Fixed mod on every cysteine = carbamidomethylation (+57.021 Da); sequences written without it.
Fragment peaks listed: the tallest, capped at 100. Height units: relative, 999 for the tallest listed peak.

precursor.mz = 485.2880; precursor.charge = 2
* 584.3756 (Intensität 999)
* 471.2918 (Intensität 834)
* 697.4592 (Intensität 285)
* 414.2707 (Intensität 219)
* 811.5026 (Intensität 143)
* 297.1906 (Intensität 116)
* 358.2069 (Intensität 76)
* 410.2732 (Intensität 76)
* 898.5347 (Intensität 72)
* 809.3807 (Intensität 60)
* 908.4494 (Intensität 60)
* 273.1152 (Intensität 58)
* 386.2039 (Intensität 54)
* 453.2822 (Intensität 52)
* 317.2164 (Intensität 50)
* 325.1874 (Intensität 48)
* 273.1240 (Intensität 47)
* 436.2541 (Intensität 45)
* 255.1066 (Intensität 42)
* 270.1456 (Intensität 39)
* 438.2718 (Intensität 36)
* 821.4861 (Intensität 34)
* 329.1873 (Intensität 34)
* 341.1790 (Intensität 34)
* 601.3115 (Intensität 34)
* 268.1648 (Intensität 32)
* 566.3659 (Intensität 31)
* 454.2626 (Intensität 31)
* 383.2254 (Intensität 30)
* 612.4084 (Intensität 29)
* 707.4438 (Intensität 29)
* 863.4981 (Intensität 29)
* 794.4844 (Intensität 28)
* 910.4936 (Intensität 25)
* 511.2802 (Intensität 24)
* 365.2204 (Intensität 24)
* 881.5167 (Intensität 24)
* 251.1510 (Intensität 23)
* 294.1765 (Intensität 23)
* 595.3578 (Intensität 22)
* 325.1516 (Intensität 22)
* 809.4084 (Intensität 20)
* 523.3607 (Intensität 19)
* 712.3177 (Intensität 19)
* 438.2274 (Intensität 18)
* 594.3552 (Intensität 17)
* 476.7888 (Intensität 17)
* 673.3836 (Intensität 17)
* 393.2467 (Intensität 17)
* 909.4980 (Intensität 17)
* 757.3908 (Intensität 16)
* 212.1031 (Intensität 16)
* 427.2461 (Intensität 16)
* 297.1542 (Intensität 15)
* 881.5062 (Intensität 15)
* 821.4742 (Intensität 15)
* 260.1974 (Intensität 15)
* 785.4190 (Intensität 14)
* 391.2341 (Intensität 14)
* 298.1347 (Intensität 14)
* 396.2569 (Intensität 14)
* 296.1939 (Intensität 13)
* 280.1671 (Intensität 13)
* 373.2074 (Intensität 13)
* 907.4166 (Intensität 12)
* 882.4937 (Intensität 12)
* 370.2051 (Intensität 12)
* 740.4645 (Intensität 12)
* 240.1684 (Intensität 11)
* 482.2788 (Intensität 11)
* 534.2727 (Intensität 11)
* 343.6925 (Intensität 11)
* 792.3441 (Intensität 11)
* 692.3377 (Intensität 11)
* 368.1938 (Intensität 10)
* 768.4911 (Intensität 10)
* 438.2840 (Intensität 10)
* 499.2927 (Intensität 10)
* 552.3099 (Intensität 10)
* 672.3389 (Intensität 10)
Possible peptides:
  ASNIIGPGLK (confidence 99%)
Elemental formula: C43H76N12O13
Bond coverage: 8 of 9
Taxon: Caulobacter vibrioides
Fragment annotation: 212.10 -> int(GPG); 255.11 -> b3-H2O; 260.20 -> y2; 268.16 -> int(IGP); 317.22 -> y3; 325.19 -> int(IGPG); 358.21 -> a4; 368.19 -> b4-H2O; 386.20 -> b4; 396.26 -> y4-H2O; 414.27 -> y4; 454.26 -> y5-NH3; 471.29 -> y5; 584.38 -> y6; 697.46 -> y7; 811.50 -> y8; 881.51 -> y9-NH3; 898.53 -> y9

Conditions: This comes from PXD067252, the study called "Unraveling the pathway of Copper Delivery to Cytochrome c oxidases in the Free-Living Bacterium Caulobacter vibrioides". Organism: Caulobacter vibrioides NA1000. Conditions of this sample: strain: NA1000; material: whole cells. Cleavage enzyme: trypsin. MS instrument: timsTOF Pro.